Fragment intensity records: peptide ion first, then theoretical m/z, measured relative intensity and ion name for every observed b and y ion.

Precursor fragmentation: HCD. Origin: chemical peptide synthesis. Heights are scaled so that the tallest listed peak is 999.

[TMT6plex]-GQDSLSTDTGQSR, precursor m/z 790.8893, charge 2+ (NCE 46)
* 175.12, 490 "y1"
* 262.15, 130 "y2"
* 287.19, 290 "b1"
* 390.21, 40 "y3"
* 415.25, 210 "b2"
* 447.23, 140 "y4"
* 530.28, 999 "b3"
* 548.28, 979 "y5"
* 617.31, 579 "b4"
* 663.31, 60 "y6"
* 730.39, 210 "b5"
* 764.35, 30 "y7"
* 817.43, 100 "b6"
* 851.39, 60 "y8"
* 918.47, 20 "b7"
* 964.47, 20 "y9"
* 1033.50, 160 "b8"
* 1051.50, 140 "y10"
* 1134.55, 10 "b9"
* 1166.53, 10 "y11"
* 1191.57, 10 "b10"

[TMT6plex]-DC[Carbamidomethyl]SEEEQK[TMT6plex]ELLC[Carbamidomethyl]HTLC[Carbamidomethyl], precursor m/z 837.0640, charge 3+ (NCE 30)
* 179.05, 379 "y1"
* 292.13, 103 "y2"
* 345.20, 138 "b1"
* 393.18, 34 "y3"
* 530.24, 172 "y4"
* 592.26, 34 "b3"
* 690.27, 138 "y5"
* 721.30, 103 "b4"
* 732.86, 275 "b8^2"
* 797.38, 758 "b9^2"
* 803.35, 34 "y6"
* 850.35, 103 "b5"
* 853.92, 930 "b10^2"
* 910.46, 999 "b11^2"
* 979.39, 103 "b6"
* 990.48, 964 "b12^2"
* 1045.48, 69 "y8"
* 1059.01, 138 "b13^2"

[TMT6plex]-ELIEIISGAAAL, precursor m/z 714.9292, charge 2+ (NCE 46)
* 132.10, 40 "y1"
* 203.14, 30 "y2"
* 359.21, 150 "b1"
* 472.30, 260 "b2"
* 585.38, 260 "b3"
* 714.42, 999 "b4"
* 715.43, 210 "y8"
* 827.51, 390 "b5"
* 940.59, 20 "b6"

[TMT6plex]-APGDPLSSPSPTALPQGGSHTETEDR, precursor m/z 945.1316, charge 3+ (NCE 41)
* 175.12, 150 "y1"
* 290.15, 70 "y2"
* 301.21, 300 "b1"
* 398.26, 10 "b2"
* 419.19, 20 "y3"
* 444.20, 10 "y7^2"
* 455.28, 50 "b3"
* 520.24, 90 "y4"
* 544.73, 10 "y10^2"
* 570.31, 999 "b4"
* 649.28, 40 "y5"
* 657.29, 20 "y12^2"
* 667.36, 90 "b5"
* 750.33, 60 "y6"
* 780.45, 120 "b6"
* 867.48, 80 "b7"
* 887.39, 30 "y7"
* 954.51, 120 "b8"
* 974.42, 20 "y8"
* 1031.44, 20 "y9"
* 1088.46, 90 "y10"
* 1138.59, 50 "b10"
* 1216.52, 20 "y11"
* 1313.57, 190 "y12"

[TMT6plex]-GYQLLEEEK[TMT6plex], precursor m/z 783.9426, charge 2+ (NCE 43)
* 287.19, 430 "b1"
* 376.28, 430 "y1"
* 450.26, 509 "b2"
* 505.32, 270 "y2"
* 578.31, 999 "b3"
* 634.36, 250 "y3"
* 691.40, 569 "b4"
* 763.40, 210 "y4"
* 804.48, 260 "b5"
* 876.49, 210 "y5"
* 933.52, 240 "b6"
* 989.57, 110 "y6"
* 1062.57, 130 "b7"
* 1117.63, 30 "y7"
* 1191.61, 50 "b8"
* 1280.69, 20 "y8"

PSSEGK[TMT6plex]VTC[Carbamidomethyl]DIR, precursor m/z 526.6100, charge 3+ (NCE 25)
* 175.12, 210 "y1"
* 185.09, 220 "b2"
* 288.20, 739 "y2"
* 401.17, 70 "b4"
* 408.23, 140 "b6^2"
* 457.76, 210 "b7^2"
* 508.28, 230 "b8^2"
* 563.26, 80 "y4"
* 589.33, 230 "y8^2"
* 645.81, 799 "b10^2"
* 653.85, 110 "y9^2"
* 664.31, 170 "y5"
* 697.37, 889 "y10^2"
* 702.36, 70 "b11^2"
* 740.89, 999 "y11^2"

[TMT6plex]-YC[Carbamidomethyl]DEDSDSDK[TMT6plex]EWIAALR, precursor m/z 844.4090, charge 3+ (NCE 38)
* 175.12, 849 "y1"
* 288.20, 80 "y2"
* 359.24, 110 "y3"
* 393.23, 330 "b1"
* 430.28, 230 "y4"
* 543.36, 130 "y5"
* 553.26, 140 "b2"
* 608.37, 999 "y8^2"
* 665.89, 50 "y9^2"
* 668.29, 629 "b3"
* 709.40, 789 "y10^2"
* 729.44, 380 "y6"
* 766.92, 30 "y11^2"
* 797.33, 180 "b4"
* 810.43, 480 "y12^2"
* 837.37, 130 "b10^2"
* 858.48, 130 "y7"
* 867.95, 80 "y13^2"
* 901.89, 539 "b11^2"
* 912.36, 549 "b5"
* 932.47, 220 "y14^2"
* 989.98, 60 "y15^2"
* 994.93, 300 "b12^2"
* 999.39, 60 "b6"
* 1051.47, 150 "b13^2"
* 1070.00, 130 "y16^2"
* 1086.99, 180 "b14^2"
* 1114.42, 350 "b7"
* 1122.51, 110 "b15^2"
* 1179.05, 190 "b16^2"
* 1201.45, 30 "b8"
* 1215.74, 60 "y8"
* 1316.48, 250 "b9"
* 1417.80, 40 "y10"
* 1532.83, 40 "y11"
* 1619.86, 10 "y12"

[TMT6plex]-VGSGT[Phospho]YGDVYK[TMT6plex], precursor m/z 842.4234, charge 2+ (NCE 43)
* 329.24, 769 "b1"
* 376.28, 999 "y1"
* 386.26, 460 "b2"
* 473.29, 350 "b3"
* 530.31, 210 "b4"
* 539.34, 629 "y2"
* 638.41, 529 "y3"
* 753.43, 90 "y4"
* 810.46, 180 "y5"
* 973.52, 90 "y6"

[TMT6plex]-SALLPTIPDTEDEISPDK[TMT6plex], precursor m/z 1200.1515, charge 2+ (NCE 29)
* 317.20, 34 "b1"
* 376.28, 258 "y1"
* 388.24, 121 "b2"
* 501.32, 482 "b3"
* 588.36, 224 "y3"
* 614.41, 999 "b4"
* 675.39, 207 "y4"
* 711.46, 17 "b5"
* 737.86, 34 "y11^2"
* 788.47, 52 "y5"
* 812.51, 138 "b6"
* 893.45, 52 "y14^2"
* 917.51, 121 "y6"
* 925.59, 327 "b7"
* 949.99, 17 "y15^2"
* 1032.54, 52 "y7"
* 1137.67, 69 "b9"
* 1262.63, 121 "y9"
* 1377.66, 17 "y10"
* 1474.71, 517 "y11"
* 1482.79, 34 "b12"
* 1587.80, 34 "y12"
* 1611.83, 17 "b13"
* 1688.84, 17 "y13"
* 1724.92, 34 "b14"
* 1785.90, 448 "y14"
* 1811.95, 34 "b15"
* 1898.98, 34 "y15"

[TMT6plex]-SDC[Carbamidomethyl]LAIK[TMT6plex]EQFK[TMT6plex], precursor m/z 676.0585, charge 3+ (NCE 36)
* 317.20, 250 "b1"
* 376.28, 599 "y1"
* 432.23, 999 "b2"
* 523.34, 450 "y2"
* 569.36, 350 "y5^2"
* 592.26, 400 "b3"
* 623.87, 400 "b7^2"
* 625.90, 240 "y6^2"
* 651.40, 460 "y3"
* 661.42, 300 "y7^2"
* 688.39, 380 "b8^2"
* 705.34, 440 "b4"
* 717.96, 150 "y8^2"
* 752.42, 320 "b9^2"
* 776.38, 749 "b5"
* 780.45, 589 "y4"
* 797.97, 490 "y9^2"
* 825.95, 170 "b10^2"
* 855.49, 160 "y10^2"
* 889.47, 490 "b6"
* 1137.70, 230 "y5"
* 1246.72, 30 "b7"
* 1250.79, 70 "y6"
* 1321.82, 80 "y7"
* 1375.77, 30 "b8"
* 1503.82, 20 "b9"

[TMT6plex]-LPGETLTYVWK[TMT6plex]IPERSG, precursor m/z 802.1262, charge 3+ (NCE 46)
* 163.07, 30 "y2"
* 319.17, 320 "y3"
* 343.25, 999 "b1"
* 440.31, 30 "b2"
* 448.22, 50 "y4"
* 497.33, 100 "b3"
* 508.31, 30 "y7^2"
* 545.27, 539 "y5"
* 601.35, 50 "y8^2"
* 626.37, 370 "b4"
* 658.35, 200 "y6"
* 727.42, 330 "b5"
* 840.50, 90 "b6"
* 941.55, 110 "b7"
* 1015.61, 100 "y7"
* 1104.61, 40 "b8"
* 1201.69, 160 "y8"
* 1203.68, 50 "b9"
* 1300.76, 90 "y9"
* 1463.82, 70 "y10"
* 1564.87, 60 "y11"

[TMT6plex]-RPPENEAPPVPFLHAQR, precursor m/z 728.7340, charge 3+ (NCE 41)
* 175.12, 350 "y1"
* 256.14, 70 "y4^2"
* 290.69, 20 "b3^2"
* 303.18, 60 "y2"
* 312.68, 20 "y5^2"
* 355.21, 170 "b4^2"
* 374.21, 170 "y3"
* 386.22, 30 "y6^2"
* 386.27, 340 "b1"
* 412.23, 260 "b5^2"
* 434.74, 130 "y7^2"
* 476.76, 819 "b6^2"
* 511.27, 260 "y4"
* 512.27, 629 "b7^2"
* 560.80, 639 "b8^2"
* 581.33, 30 "y10^2"
* 609.33, 110 "b9^2"
* 624.36, 220 "y5"
* 658.86, 100 "b10^2"
* 709.42, 80 "b4"
* 771.43, 200 "y6"
* 780.92, 30 "b12^2"
* 823.46, 120 "b5"
* 851.44, 180 "y15^2"
* 868.48, 999 "y7"
* 952.50, 450 "b6"
* 967.55, 110 "y8"
* 1005.54, 30 "b16^2"
* 1023.54, 240 "b7"
* 1064.60, 380 "y9"
* 1161.65, 220 "y10"
* 1232.69, 30 "y11"
* 1316.72, 30 "b10"

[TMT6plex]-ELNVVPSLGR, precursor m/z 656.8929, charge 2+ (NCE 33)
* 175.12, 480 "y1"
* 232.14, 90 "y2"
* 345.22, 70 "y3"
* 359.21, 829 "b1"
* 432.26, 40 "y4"
* 472.30, 340 "b2"
* 529.31, 629 "y5"
* 586.34, 480 "b3"
* 628.38, 350 "y6"
* 685.41, 809 "b4"
* 727.45, 150 "y7"
* 784.48, 999 "b5"
* 841.49, 280 "y8"
* 954.57, 340 "y9"
* 968.56, 70 "b7"
* 1081.65, 40 "b8"
* 1138.67, 70 "b9"